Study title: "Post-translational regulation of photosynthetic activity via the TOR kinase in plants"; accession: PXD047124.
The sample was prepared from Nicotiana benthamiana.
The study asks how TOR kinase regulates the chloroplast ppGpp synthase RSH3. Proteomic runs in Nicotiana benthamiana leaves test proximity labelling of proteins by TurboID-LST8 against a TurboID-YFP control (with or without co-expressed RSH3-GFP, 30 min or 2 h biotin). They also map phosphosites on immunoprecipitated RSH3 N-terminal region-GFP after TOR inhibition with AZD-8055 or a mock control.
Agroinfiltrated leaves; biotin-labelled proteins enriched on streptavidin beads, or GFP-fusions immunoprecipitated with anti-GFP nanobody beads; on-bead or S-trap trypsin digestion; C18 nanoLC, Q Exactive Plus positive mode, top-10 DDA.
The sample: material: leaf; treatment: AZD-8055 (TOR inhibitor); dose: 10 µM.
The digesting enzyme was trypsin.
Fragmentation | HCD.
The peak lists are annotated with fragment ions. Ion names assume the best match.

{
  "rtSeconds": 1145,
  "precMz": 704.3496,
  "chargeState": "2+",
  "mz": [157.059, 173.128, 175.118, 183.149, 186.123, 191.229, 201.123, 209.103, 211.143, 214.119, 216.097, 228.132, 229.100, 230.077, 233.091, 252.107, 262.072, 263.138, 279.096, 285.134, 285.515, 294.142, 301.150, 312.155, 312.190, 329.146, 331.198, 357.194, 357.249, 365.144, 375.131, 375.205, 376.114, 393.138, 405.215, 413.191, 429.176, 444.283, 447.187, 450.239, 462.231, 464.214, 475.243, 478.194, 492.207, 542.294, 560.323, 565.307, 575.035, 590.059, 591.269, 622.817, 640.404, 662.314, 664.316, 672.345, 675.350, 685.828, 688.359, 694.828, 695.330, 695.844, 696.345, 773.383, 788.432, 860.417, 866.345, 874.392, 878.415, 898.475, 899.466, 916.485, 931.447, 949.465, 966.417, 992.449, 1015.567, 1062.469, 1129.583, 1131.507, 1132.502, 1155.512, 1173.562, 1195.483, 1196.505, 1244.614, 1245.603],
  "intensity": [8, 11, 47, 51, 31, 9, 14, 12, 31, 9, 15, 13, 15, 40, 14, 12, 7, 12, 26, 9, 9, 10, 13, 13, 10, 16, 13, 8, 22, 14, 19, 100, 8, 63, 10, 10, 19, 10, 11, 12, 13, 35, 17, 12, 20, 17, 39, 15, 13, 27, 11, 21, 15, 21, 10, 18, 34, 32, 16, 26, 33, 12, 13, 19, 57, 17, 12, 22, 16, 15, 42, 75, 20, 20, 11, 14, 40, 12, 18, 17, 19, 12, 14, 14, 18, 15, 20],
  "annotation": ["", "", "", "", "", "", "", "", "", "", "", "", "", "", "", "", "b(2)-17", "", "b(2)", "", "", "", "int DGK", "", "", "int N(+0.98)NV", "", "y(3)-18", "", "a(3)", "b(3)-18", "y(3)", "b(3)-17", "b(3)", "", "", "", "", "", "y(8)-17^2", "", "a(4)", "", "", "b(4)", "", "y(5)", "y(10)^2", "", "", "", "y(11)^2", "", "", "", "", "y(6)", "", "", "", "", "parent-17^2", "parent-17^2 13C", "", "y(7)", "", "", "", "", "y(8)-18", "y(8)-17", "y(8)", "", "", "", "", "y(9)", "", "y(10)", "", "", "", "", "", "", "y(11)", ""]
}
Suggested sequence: YN(+0.98)NVQLDGKPMK, secure
Modified residues: deamidation on N2
Calculated mass: 1406.6864 Da
Error: -1.2 ppm
Share of listed intensity explained: 41%
Bonds covered: 8 of 11
Order not fixed by the main ion series: G8-K9, P10-K12